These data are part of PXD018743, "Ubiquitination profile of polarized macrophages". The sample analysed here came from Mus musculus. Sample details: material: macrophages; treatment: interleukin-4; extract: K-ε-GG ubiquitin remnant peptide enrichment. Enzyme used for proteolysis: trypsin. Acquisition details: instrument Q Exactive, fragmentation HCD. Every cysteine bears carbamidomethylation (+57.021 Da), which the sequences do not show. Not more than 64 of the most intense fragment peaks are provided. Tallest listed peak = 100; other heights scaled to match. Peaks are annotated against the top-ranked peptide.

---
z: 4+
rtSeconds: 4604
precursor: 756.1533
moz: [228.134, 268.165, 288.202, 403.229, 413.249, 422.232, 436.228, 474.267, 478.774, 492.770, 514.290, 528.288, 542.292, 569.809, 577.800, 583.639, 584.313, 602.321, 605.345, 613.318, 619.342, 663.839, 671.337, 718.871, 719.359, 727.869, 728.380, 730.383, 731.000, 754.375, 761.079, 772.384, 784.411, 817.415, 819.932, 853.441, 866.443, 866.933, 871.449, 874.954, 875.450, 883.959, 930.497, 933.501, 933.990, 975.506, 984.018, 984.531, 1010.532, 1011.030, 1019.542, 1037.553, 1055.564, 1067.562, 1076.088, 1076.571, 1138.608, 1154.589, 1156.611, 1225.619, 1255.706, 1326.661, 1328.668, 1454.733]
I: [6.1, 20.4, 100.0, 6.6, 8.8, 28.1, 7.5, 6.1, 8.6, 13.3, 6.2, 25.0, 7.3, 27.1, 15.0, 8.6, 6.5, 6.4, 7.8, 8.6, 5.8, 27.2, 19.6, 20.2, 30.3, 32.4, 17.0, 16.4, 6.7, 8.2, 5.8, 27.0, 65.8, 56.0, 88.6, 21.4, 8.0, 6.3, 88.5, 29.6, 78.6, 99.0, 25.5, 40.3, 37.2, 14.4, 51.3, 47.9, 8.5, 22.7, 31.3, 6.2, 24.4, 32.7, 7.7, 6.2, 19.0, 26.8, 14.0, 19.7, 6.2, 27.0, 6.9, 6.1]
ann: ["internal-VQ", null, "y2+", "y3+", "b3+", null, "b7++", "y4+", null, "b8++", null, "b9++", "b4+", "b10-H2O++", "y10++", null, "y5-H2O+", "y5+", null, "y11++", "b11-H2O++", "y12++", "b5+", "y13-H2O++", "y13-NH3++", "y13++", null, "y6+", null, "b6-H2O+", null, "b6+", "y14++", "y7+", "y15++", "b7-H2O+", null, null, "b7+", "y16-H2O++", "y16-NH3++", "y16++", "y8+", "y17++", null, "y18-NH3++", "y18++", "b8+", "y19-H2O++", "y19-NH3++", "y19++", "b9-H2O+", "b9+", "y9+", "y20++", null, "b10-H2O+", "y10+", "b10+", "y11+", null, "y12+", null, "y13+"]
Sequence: LGK(gg)EETVLATVQALQTASHLSQQADLR
Certainty: 0.99
Modifications: a diglycine remnant of ubiquitin on K3 | Molecular formula: C128H217N39O45 | Error: -1.6 ppm | Protein: Dolichyl-diphosphooligosaccharide--protein glycosyltransferase subunit 2 (Rpn2, Q9DBG6) | Species: Mus musculus | Measured neutral mass: 3020.584 Da | Residues whose order the peaks leave open: L1-K3, L26-R27